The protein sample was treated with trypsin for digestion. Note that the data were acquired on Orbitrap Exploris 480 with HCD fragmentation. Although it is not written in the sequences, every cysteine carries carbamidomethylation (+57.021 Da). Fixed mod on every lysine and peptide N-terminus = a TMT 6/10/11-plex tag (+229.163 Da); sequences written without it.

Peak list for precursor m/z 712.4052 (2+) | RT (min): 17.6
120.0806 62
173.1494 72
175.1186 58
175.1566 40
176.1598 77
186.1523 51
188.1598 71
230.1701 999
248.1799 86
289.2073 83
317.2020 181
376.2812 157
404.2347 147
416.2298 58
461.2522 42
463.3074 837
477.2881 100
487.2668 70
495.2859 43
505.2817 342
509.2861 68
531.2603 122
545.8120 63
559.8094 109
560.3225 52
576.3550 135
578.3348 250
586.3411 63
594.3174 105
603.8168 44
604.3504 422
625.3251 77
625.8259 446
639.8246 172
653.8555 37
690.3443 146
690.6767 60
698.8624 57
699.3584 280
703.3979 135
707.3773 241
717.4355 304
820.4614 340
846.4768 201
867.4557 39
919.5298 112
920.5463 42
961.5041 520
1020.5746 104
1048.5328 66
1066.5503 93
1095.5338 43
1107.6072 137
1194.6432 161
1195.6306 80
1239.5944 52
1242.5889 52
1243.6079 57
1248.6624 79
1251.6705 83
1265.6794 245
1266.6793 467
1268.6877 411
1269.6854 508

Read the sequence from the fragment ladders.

Precursor m/z = 712.4052, charge = 2+, neutral mass = 1422.796 Da.

The y-ion series, read from the C-terminus, with a start of 19.018 (water plus a proton):
y2 463.3074: +444.2896 = a gap consistent with K(+229.16) + S
y3 578.3348: +115.0274 = D
y4 707.3773: +129.0425 = E
y5 820.4614: +113.0841 = L/I
y6 919.5298: +99.0684 = V
y7 1020.5746: +101.0448 = T
y8 1107.6072: +87.0326 = S
From the last y ion to the whole peptide (MH+): 316.20 = S with the terminal +229.16

b series, read from the N-terminus, beginning at a proton (1.007):
b1 317.2020: +316.1947 = S with the terminal +229.16
b2 404.2347: +87.0327 = S
b3 505.2817: +101.0470 = T
b4 604.3504: +99.0687 = V
b5 717.4355: +113.0851 = L/I
b6 846.4768: +129.0413 = E
b7 961.5041: +115.0273 = D
b8 1048.5328: +87.0287 = S
Whole peptide (MH+, less water) minus the last b ion: 357.26 = K(+229.16)

The matched peptide is SSTVLEDSK, calculated mass 1422.797 Da. The mass differences alone cannot distinguish L from I.

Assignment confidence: near certain
Peak labels: 230.1701: tag ion, 463.3074: y2, 961.5041: b7, 604.3504: b4, 505.2817: b3, 820.4614: y5, 717.4355: b5, 578.3348: y3, 707.3773: y4, 846.4768: b6, 317.2020: b1, 404.2347: b2, 690.3443: y4-17, 1107.6072: y8, 703.3979: precursor-18(2+), 576.3550: a4, 919.5298: y6, 1020.5746: y7, 477.2881: a3, 289.2073: a1, 487.2668: b3-18, 1048.5328: b8, 586.3411: b4-18, 560.3225: y3-18